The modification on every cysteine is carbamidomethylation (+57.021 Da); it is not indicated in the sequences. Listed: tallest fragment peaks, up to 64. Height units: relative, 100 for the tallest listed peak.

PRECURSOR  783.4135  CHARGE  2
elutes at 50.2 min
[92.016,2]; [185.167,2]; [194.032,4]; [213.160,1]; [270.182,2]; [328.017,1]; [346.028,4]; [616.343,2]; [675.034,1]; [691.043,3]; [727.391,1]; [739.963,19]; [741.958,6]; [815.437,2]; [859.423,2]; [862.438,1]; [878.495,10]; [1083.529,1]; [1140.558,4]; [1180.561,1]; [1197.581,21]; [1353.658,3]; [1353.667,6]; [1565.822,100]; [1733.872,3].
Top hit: VIGVGGGGGNAVNHMVK [0.90]
PTMs: none | Mass error: -1.2 ppm | Explained intensity: 69% | Measured neutral mass: 1564.812 Da | Order not shown by the fragments: V1-I2, G7-A11, V12-K17
Peak identities:
[92.016,2] unknown; [185.167,2] a2+; [194.032,4] unknown; [213.160,1] b2+; [270.182,2] b3+; [328.017,1] unknown; [346.028,4] unknown; [616.343,2] unknown; [675.034,1] unknown; [691.043,3] unknown; [727.391,1] y6+; [739.963,19] unknown; [741.958,6] unknown; [815.437,2] unknown; [859.423,2] unknown; [862.438,1] unknown; [878.495,10] unknown; [1083.529,1] y11+; [1140.558,4] y12+; [1180.561,1] y13-NH3+; [1197.581,21] y13+; [1353.658,3] unknown; [1353.667,6] y15+; [1565.822,100] parent+; [1733.872,3] unknown.

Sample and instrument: Organism: Pseudomonas fluorescens. Cultures grown 24 h in BHI broth, pelleted; whole-cell lysates urea-denatured, cysteines alkylated with iodoacetamide, trypsin digested; nanoLC-MS/MS on TripleTOF 6600 with information-dependent acquisition, ProteinPilot search against UniProt P. fluorescens. The proteins were cleaved with trypsin. The spectra were recorded on TripleTOF 6600.